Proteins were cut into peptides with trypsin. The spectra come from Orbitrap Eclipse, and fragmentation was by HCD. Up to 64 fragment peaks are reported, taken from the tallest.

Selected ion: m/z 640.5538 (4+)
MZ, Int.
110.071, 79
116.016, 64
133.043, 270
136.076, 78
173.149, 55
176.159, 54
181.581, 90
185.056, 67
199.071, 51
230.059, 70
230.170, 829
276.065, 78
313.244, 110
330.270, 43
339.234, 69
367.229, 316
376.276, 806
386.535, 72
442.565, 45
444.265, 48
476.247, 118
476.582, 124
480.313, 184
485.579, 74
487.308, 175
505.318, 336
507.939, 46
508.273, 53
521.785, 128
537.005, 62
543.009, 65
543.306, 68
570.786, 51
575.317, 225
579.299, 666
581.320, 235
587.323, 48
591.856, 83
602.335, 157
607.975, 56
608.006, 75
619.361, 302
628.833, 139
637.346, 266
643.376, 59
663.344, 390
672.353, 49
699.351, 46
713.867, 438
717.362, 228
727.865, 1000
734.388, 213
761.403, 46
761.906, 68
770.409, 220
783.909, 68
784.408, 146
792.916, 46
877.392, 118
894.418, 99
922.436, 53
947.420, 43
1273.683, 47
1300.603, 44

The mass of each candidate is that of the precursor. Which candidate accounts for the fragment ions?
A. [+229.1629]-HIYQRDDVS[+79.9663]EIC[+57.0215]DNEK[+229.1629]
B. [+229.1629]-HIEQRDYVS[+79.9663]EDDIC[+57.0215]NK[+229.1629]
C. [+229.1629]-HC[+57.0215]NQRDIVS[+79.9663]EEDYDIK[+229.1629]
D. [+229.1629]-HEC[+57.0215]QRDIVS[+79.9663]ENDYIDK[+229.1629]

Answer: A
Matched fragment ions of the b and y series: 12 for A, 3 for B, 3 for C and 2 for D.

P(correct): 99%
Peak identities: 110.07: immonium H | 133.04: immonium C(cam) | 136.08: immonium Y | 230.17: whole tag | 276.07: int. C[+57.0215]D | 339.23: a1 | 367.23: b1 | 376.28: y1 | 386.54: b7^3 | 480.31: b2 | 487.31: y2-H2O | 505.32: y2 | 521.79: b6^2 | 570.79: b7-NH3^2 | 579.30: b7^2 | 602.34: y3-NH3 | 619.36: y3 | 628.83: b8^2 | 643.38: b3 | 663.34: b9-H3PO4^2 | 717.36: y4-NH3 | 727.87: b10-H3PO4^2 | 734.39: y4 | 784.41: b11-H3PO4^2 | 877.39: y5-NH3 | 894.42: y5